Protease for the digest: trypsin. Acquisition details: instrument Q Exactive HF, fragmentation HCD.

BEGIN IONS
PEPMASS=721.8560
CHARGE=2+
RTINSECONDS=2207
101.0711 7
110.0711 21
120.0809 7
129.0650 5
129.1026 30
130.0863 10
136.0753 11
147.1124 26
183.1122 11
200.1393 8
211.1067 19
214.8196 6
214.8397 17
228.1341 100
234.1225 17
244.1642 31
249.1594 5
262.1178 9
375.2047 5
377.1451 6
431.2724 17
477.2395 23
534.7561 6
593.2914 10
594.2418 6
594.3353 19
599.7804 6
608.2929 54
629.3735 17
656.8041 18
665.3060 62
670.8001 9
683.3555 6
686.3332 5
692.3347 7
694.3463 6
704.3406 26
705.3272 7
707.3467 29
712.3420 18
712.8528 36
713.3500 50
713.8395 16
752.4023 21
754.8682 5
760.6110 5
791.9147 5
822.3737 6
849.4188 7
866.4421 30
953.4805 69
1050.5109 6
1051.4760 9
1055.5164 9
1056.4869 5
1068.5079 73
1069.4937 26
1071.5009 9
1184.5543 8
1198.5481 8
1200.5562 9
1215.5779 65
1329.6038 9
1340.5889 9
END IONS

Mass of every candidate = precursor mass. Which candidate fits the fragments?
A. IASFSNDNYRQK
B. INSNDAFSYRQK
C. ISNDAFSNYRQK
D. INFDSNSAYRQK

D, peptide INFDSNSAYRQK. How many b and y ions does each candidate match? 5 for A, 8 for B, 5 for C and 15 for D.

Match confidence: 99%
Peak labels: 101.07 immonium Q; 120.08 immonium F; 129.10 y1-H2O+; 130.09 y1-NH3+; 136.08 immonium Y; 147.11 y1+; 200.14 a2+; 211.11 b2-NH3+; 228.13 b2+; 234.12 internal NF-CO; 262.12 internal NF; 375.20 b3+; 377.15 internal NFD; 431.27 y3+; 477.24 y8++; 534.76 y9++; 594.34 y4+; 599.78 y10-NH3++; 608.29 y10++; 656.80 y11-NH3++; 665.31 y11++; 712.85 parent-H2O++; 713.35 parent-NH3++; 752.40 y6+; 849.42 y7-NH3+; 866.44 y7+; 953.48 y8+; 1050.51 y9-H2O+; 1051.48 y9-NH3+; 1068.51 y9+; 1198.55 y10-NH3+; 1215.58 y10+; 1329.60 y11+